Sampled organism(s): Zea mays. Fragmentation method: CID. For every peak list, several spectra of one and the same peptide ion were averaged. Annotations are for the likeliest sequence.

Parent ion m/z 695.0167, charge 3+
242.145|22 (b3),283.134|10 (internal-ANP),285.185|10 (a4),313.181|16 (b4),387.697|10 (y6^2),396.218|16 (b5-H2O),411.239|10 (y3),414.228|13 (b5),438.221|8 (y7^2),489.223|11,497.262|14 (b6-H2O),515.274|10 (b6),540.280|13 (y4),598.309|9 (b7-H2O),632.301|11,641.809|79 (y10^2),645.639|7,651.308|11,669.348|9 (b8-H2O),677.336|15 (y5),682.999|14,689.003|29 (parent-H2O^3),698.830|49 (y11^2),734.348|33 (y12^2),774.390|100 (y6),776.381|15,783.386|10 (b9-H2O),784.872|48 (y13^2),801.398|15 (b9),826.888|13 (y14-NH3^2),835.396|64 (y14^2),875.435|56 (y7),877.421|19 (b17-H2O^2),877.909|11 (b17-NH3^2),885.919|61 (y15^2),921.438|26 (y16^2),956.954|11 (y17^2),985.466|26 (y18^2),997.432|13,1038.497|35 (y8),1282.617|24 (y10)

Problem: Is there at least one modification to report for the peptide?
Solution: None to report.

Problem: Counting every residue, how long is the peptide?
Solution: 19 residues long.

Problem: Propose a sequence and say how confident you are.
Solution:
#1 LGAATTTANPFYTPHEVHR (99%)

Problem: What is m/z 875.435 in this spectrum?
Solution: m/z 875.435 is y7: the last 7 residues (TPHEVHR), charge 1+.

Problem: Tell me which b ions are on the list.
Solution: b3, b4, b5, b6 and b9.

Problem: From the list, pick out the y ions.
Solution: y3, y4, y5, y6, y7, y8, y10, y11, y12, y13, y14, y15, y16, y17 and y18.